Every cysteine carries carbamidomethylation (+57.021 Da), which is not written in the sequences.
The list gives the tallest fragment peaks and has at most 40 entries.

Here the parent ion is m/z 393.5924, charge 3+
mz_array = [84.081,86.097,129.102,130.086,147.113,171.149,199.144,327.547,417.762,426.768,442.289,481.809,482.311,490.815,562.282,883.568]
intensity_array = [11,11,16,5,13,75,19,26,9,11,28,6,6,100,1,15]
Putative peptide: VVPPKREILK - 0.90
PTMs: none
Chemical formula: C55H99N15O13
Monoisotopic mass: 1177.7547 Da
Precursor mass error: +0.6 ppm
Bonds covered: 3 of 9
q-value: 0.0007
Source protein: Energy-dependent translational throttle protein EttA (ettA, Q88Q24)
Precursor neutral mass: 1177.755 Da
Peak identities:
y1	147.113
y7	883.568
y7 2+	442.289
y8 2+	490.815
y8 3+	327.547
b2	199.144
y1-H2O	129.102
y1-NH3	130.086
y8-H2O 2+	481.809
a2	171.149
immonium K-NH3	84.081
immonium L/I	86.097
y8-H2O 2+ isotope	482.311

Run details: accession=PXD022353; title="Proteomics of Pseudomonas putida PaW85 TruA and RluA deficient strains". The sample was prepared from Pseudomonas putida KT2440. The sample was digested using trypsin. Data were collected on LTQ Orbitrap XL.